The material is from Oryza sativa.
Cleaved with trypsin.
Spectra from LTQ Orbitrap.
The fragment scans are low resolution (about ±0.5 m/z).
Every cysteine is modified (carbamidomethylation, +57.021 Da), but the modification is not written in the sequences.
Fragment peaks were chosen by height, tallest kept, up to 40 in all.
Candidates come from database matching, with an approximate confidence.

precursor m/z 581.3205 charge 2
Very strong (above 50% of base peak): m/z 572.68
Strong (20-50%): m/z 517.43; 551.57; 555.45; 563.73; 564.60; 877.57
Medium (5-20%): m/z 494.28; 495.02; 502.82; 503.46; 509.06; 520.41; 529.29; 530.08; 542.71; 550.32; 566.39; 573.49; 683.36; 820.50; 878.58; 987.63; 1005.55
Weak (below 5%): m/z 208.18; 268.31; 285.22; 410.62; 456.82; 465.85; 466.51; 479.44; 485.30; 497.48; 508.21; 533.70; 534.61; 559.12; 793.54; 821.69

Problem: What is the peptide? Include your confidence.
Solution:
1. KRGHVSAGHGR (0.99)

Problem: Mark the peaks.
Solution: 268.31 = b2-NH3, 285.22 = b2, 479.44 = b4, 497.48 = y5, 517.43 = y10++, 566.39 = y6-H2O, 572.68 = prec-H2O++, 683.36 = y7, 793.54 = b8, 820.50 = y8, 821.69 = y8 M+1, 877.57 = y9, 878.58 = y9 M+1, 987.63 = b10

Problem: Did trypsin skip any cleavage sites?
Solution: Yes, 2; the enzyme did not cut after K1 and R2.

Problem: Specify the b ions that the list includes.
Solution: b2, b4, b8 and b10.